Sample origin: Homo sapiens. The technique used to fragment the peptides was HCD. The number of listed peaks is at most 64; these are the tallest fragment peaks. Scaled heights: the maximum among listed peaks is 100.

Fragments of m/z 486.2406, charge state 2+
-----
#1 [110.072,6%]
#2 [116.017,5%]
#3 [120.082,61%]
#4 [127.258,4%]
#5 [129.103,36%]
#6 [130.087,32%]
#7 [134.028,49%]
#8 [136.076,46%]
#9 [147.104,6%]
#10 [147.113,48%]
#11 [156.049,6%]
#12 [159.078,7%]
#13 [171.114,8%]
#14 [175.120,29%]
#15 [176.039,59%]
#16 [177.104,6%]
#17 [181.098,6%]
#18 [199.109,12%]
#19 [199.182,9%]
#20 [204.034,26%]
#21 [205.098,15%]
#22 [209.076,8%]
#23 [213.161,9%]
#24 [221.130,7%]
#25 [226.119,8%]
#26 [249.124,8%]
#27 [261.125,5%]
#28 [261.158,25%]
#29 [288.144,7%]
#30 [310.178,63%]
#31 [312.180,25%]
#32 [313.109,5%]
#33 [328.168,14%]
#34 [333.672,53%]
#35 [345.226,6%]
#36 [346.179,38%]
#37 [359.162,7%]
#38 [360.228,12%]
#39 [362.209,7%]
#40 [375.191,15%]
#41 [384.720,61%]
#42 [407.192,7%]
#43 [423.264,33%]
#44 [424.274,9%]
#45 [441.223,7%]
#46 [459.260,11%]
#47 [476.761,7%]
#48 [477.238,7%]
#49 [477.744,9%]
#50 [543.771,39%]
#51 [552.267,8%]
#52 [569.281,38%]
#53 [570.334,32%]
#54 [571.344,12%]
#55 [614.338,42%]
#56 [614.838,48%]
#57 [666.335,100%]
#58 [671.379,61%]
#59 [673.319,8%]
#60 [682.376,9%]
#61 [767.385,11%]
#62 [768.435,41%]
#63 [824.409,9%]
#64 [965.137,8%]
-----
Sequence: FGTPQEHR
ID confidence: confident
Modifications: none
Formula: C42H62N14O13
Error: +4.7 ppm
Share of listed intensity explained: 27%
Bond coverage: 7 of 7
From protein: Nuclear receptor coactivator 5 (NCOA5, Q9HCD5)
Residues: 272-279
Organism: Homo sapiens
Measured neutral mass: 970.467 Da
Annotated peaks:
-----
#1 [110.072,6%] "Imm-H"
#2 [116.017,5%] "n/a"
#3 [120.082,61%] "Imm-F"
#4 [127.258,4%] "n/a"
#5 [129.103,36%] "n/a"
#6 [130.087,32%] "n/a"
#7 [134.028,49%] "n/a"
#8 [136.076,46%] "n/a"
#9 [147.104,6%] "n/a"
#10 [147.113,48%] "n/a"
#11 [156.049,6%] "n/a"
#12 [159.078,7%] "n/a"
#13 [171.114,8%] "n/a"
#14 [175.120,29%] "y1+"
#15 [176.039,59%] "n/a"
#16 [177.104,6%] "a2+"
#17 [181.098,6%] "n/a"
#18 [199.109,12%] "n/a"
#19 [199.182,9%] "n/a"
#20 [204.034,26%] "n/a"
#21 [205.098,15%] "b2+"
#22 [209.076,8%] "n/a"
#23 [213.161,9%] "n/a"
#24 [221.130,7%] "n/a"
#25 [226.119,8%] "n/a"
#26 [249.124,8%] "n/a"
#27 [261.125,5%] "n/a"
#28 [261.158,25%] "n/a"
#29 [288.144,7%] "n/a"
#30 [310.178,63%] "n/a"
#31 [312.180,25%] "y2+"
#32 [313.109,5%] "n/a"
#33 [328.168,14%] "n/a"
#34 [333.672,53%] "y5++"
#35 [345.226,6%] "n/a"
#36 [346.179,38%] "n/a"
#37 [359.162,7%] "n/a"
#38 [360.228,12%] "n/a"
#39 [362.209,7%] "n/a"
#40 [375.191,15%] "y6-H2O++"
#41 [384.720,61%] "n/a"
#42 [407.192,7%] "n/a"
#43 [423.264,33%] "n/a"
#44 [424.274,9%] "n/a"
#45 [441.223,7%] "y3+"
#46 [459.260,11%] "n/a"
#47 [476.761,7%] "n/a"
#48 [477.238,7%] "precursor-H2O++"
#49 [477.744,9%] "n/a"
#50 [543.771,39%] "n/a"
#51 [552.267,8%] "n/a"
#52 [569.281,38%] "y4+"
#53 [570.334,32%] "n/a"
#54 [571.344,12%] "n/a"
#55 [614.338,42%] "n/a"
#56 [614.838,48%] "n/a"
#57 [666.335,100%] "y5+"
#58 [671.379,61%] "n/a"
#59 [673.319,8%] "n/a"
#60 [682.376,9%] "n/a"
#61 [767.385,11%] "y6+"
#62 [768.435,41%] "n/a"
#63 [824.409,9%] "y7+"
#64 [965.137,8%] "n/a"
-----